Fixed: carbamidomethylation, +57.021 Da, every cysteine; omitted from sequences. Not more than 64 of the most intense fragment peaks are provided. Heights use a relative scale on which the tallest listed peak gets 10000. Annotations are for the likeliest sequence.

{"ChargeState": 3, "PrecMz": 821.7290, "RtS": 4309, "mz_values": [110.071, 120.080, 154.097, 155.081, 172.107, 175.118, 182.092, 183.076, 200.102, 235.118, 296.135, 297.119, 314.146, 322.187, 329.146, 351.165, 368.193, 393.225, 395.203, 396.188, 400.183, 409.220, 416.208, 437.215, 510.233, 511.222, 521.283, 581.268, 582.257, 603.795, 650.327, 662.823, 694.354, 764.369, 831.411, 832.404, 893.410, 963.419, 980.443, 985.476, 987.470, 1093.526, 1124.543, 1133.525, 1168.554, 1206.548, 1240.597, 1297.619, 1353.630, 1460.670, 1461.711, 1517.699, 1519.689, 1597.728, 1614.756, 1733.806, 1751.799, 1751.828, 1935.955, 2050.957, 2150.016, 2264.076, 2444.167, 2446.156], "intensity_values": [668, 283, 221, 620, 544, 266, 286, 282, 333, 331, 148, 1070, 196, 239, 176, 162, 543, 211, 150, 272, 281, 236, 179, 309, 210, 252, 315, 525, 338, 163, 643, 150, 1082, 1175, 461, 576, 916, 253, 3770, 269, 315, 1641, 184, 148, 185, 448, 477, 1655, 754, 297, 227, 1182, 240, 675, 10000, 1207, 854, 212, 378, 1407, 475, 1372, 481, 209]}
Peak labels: y1 175.118, y3 393.225, y4 521.283, y5 650.327, y6 764.369, y7 893.410, y8 980.443, y9 1093.526, y10 1240.597, y11 1297.619, y12 1460.670, y13 1517.699, y14 1614.756, y15 1751.828, y17 1935.955, y18 2050.957, y19 2150.016, y20 2264.076, b2 200.102, b3 314.146, y8-NH3 963.419, y14-NH3 1597.728, y15-H2O 1733.806, b2-H2O 182.092, b2-NH3 183.076, b3-H2O 296.135, b3-NH3 297.119, b4-H2O 395.203, b4-NH3 396.188, b5-H2O 510.233, b6-H2O 581.268, b6-NH3 582.257, b7-H2O 694.354, b8-H2O 831.411, b8-NH3 832.404, b8-H2O^2 416.208, b10-H2O 985.476, b12-NH3 1206.548, b13-NH3 1353.630, a2 172.107, internal PG 155.081, internal HP 235.118, internal AIH 322.187, internal NVD 329.146, internal ANVD 400.183, internal DAIH 437.215, immonium H 110.071, immonium F 120.080
Top hit: QANVDAIHPGYGFLSENEQFAR
Estimated confidence: high
Mods: none
Elemental formula: C109H159N31O35
Error: +1.5 ppm
Intensity explained: 90%
Source protein: Pyruvate carboxylase (pycA, A0A0H3JRU9)
Location: 75-96
Order not fixed by the main ion series: Q1-A2, A6-I7, F20-A21

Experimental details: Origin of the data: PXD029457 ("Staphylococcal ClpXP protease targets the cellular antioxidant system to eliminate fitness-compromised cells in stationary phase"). The specimen is from Staphylococcus aureus. The protease used was trypsin. Spectra were acquired on Orbitrap Fusion Lumos.